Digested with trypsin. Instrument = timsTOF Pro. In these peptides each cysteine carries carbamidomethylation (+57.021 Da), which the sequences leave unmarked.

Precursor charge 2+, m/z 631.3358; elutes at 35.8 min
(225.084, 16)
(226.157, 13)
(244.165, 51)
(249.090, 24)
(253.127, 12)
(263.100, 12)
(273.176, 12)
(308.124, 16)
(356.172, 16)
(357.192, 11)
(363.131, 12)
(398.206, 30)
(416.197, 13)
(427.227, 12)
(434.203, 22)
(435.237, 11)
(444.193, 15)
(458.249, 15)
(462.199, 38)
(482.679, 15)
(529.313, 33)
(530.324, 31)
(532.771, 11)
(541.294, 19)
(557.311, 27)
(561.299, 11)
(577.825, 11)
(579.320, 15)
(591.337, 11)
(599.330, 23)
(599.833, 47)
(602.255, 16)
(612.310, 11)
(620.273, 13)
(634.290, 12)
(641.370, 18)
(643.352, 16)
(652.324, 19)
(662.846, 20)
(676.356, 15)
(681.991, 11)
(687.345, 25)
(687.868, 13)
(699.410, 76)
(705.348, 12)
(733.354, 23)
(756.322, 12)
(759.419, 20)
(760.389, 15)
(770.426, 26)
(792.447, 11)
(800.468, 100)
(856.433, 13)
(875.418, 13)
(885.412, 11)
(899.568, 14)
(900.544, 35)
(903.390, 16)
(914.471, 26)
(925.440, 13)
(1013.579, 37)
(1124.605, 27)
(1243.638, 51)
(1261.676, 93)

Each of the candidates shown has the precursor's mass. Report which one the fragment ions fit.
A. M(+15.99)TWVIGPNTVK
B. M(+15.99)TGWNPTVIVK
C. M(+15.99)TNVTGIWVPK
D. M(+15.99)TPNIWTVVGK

M(+15.99)TNVTGIWVPK, choice C.

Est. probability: 99%
Identified fragments:
mz,ion
226.157,y2-18
244.165,y2
249.090,b2
357.192,int. GIW
363.131,b3
398.206,b4-64
434.203,a4
444.193,b4-18
462.199,b4
529.313,y4
599.330,p-64(2+)
602.255,b6-18
620.273,b6
699.410,y6
733.354,b7
800.468,y7
1013.579,y9